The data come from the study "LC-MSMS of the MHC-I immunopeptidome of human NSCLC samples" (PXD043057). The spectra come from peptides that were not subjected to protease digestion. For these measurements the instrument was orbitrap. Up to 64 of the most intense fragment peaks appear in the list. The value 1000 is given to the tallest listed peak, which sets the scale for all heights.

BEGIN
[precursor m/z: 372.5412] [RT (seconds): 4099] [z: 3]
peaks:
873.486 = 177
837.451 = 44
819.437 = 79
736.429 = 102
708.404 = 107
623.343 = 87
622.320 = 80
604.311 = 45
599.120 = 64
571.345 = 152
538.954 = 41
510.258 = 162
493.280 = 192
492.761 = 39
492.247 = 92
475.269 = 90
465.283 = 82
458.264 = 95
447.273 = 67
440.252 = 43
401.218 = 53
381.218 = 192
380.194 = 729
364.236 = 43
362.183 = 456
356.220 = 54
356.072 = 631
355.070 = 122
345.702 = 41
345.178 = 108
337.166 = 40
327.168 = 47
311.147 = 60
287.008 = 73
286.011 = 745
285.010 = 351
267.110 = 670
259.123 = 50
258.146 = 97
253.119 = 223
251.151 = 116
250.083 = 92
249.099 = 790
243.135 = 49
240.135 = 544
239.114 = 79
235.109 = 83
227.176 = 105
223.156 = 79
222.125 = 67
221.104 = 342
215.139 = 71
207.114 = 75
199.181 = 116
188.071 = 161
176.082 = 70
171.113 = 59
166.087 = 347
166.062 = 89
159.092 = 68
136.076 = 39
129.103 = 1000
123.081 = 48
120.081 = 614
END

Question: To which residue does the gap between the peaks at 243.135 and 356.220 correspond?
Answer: The separation is 113.085, consistent with leucine or isoleucine (L/I) at residue mass 113.084.

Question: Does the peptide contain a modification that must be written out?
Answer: No.

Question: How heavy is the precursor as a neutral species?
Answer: 1114.602 Da [(m/z − 1.00728) × 3].

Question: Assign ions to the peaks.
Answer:
- 166.087: y1 +F
- 253.119: y2 +S
- 381.218: y3 +K
- 623.343: y5 +EI
- 873.486: y7 +LH
- 243.135: b2 +EI
- 356.220: b3 +L
- 493.280: b4 +H
- 622.320: b5 +E
- 235.109: y2-H2O
- 475.269: b4-H2O
- 604.311: b5-H2O
- 215.139: a2
- 465.283: a4
- 120.081: imm F

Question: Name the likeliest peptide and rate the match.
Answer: EILHEIKSF, 0.99

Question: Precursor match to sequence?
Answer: The computed m/z is 372.5414; the error is therefore -0.4 ppm.